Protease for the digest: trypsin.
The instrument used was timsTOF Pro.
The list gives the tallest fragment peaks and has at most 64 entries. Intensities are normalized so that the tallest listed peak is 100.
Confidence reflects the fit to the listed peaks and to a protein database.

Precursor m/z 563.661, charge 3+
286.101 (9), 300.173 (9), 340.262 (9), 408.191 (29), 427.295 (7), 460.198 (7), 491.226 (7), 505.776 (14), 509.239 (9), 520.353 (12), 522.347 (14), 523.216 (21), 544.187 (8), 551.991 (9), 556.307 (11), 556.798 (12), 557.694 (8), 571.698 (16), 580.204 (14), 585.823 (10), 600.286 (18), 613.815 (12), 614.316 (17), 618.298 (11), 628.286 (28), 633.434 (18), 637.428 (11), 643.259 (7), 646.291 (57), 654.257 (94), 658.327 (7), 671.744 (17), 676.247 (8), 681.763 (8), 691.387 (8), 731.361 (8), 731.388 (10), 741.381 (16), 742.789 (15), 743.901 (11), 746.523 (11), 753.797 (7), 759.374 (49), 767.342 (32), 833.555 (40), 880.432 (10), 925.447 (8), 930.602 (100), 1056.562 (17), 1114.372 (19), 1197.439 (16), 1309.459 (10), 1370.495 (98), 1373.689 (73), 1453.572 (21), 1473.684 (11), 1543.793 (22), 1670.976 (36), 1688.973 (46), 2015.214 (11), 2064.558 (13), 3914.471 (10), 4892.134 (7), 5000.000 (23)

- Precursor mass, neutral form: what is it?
  That works out to 1687.961 Da: (m/z − 1.00728) × 3.

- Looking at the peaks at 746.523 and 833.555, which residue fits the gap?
  Difference 87.032, in line with serine (S) (residue mass 87.032).

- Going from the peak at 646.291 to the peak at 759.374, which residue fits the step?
  Here the gap is 113.083, a match for leucine or isoleucine (L/I) with its residue mass of 113.084.

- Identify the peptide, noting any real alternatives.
  EEHLHLPSLIILFK 99%

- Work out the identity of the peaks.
  internal LII	340.262
internal SLII	427.295
b4-H2O	491.226
b4	509.239
y4	520.353
y9++	522.347
a5	618.298
b5-H2O	628.286
y5	633.434
internal PSLIIL	637.428
b5	646.291
a6	731.388
b6-H2O	741.381
y6	746.523
b6	759.374
y7	833.555
b8-H2O	925.447
y8	930.602
b9	1056.562
precursor	1688.973

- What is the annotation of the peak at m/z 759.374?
  m/z 759.374, ion b6, the first 6 residues (EEHLHL), charge 1+.

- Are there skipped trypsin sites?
  No missed cleavages.

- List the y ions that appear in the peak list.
  y4, y5, y6, y7, y8 and y9.

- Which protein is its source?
  THIF-type NAD/FAD binding fold domain-containing protein (XAT740_LOCUS37869, A0A815R101, Adineta ricciae), residues 414 to 427 (other genes whose proteins hold it: 5).